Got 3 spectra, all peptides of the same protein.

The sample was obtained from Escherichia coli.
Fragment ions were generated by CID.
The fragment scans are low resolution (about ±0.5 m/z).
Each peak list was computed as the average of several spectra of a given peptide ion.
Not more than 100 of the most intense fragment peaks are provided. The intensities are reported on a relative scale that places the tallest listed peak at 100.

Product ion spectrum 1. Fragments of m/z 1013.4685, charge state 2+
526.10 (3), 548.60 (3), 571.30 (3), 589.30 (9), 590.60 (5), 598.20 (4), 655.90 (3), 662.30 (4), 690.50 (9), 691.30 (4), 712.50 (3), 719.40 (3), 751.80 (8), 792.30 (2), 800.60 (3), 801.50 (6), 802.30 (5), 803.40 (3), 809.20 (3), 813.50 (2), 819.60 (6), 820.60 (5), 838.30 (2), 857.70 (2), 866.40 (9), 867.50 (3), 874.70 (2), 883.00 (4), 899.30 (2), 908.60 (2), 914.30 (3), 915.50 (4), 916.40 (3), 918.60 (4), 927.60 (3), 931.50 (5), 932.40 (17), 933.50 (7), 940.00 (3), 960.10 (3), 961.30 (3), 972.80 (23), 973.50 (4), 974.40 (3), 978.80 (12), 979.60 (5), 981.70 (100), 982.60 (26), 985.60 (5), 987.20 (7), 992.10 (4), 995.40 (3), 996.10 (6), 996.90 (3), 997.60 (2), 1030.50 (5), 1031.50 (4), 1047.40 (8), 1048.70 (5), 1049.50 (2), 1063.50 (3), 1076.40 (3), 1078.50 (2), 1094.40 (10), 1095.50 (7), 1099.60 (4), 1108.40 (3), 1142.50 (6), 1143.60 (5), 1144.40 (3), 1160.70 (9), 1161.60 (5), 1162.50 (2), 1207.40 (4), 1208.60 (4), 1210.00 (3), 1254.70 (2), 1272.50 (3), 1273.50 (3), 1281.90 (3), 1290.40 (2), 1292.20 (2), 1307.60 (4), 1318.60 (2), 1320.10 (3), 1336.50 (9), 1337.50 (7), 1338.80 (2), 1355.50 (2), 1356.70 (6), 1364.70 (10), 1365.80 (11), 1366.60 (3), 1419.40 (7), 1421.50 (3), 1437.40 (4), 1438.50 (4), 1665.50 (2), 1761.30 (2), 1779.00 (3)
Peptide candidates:
#1 FM[Oxidation]DDHGFLDIETPMLTK [99%]
Interpreted peaks:
y8	932.40
y12 M+1	1365.80
y12	1364.70
b9	1094.40
y5	589.30
y6	690.50
b11	1336.50
y10	1160.70
b7 or y15^2	866.40
y9	1047.40
b9 M+1	1095.50
b11 M+1	1337.50
y8 M+1	933.50
y7-18	801.50
y7	819.60
y10-18	1142.50
y10 M+1	1161.60
y9-17	1030.50
b10	1207.40
y11	1307.60
b10 M+1	1208.60
y9-17 M+1	1031.50
y8-17	915.50
b5	662.30
b8-18	961.30
y5-18	571.30
b9-18	1076.40
a7	838.30
b11-18	1318.60

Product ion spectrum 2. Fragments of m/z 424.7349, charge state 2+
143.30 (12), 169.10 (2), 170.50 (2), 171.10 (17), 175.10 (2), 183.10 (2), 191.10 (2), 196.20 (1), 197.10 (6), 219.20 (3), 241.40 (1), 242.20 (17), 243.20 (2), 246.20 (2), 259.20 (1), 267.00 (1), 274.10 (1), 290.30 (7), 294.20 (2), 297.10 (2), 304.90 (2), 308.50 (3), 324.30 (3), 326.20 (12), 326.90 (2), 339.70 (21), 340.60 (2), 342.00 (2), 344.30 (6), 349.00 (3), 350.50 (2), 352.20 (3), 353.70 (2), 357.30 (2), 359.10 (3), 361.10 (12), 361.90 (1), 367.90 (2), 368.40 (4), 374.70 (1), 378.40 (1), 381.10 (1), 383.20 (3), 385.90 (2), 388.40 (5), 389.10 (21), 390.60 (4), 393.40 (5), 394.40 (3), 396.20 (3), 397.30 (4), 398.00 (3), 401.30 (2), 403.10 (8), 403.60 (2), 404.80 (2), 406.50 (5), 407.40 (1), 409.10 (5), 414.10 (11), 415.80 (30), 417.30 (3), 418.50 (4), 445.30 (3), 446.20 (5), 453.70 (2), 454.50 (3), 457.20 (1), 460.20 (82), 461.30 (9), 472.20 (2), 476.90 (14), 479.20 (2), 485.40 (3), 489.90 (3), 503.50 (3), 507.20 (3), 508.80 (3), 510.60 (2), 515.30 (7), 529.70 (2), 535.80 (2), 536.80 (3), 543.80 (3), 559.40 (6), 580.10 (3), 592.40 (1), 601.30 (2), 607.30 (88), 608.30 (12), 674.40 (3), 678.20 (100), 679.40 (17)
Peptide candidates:
#1 GLAFGLDR [99%]
Interpreted peaks:
y6	678.20
y5	607.30
y4	460.20
p-18^2	415.80
b4	389.10
y6^2	339.70
b2	171.10
b3	242.20
a2	143.30
a4	361.10
y5 M+1	608.30
y4 M+1	461.30
y3	403.10
b6	559.40
b5	446.20
b7	674.40
y1	175.10

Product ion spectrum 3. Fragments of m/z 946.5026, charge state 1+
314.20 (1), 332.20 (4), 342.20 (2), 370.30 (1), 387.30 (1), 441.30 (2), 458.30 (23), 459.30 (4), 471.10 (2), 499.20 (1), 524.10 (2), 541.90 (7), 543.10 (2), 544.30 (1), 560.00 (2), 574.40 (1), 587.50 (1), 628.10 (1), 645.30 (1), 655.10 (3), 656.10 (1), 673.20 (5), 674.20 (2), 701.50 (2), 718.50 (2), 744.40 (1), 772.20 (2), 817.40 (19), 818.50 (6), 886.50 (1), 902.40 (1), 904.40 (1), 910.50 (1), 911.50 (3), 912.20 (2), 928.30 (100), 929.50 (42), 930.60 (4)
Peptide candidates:
#1 EVMEALVR [99%]
Interpreted peaks:
p-18	928.30
y4	458.30
y7	817.40
y7 M+1	818.50
a3	332.20
y4 M+1	459.30

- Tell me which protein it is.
  Aspartate--tRNA ligase (aspS, P21889).

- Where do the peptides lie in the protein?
  FMDDHGFLDIETPMLTK (151-167), EVMEALVR (246-253), GLAFGLDR (530-537).

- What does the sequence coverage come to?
  Coverage by residue: 33 of 590 (6%).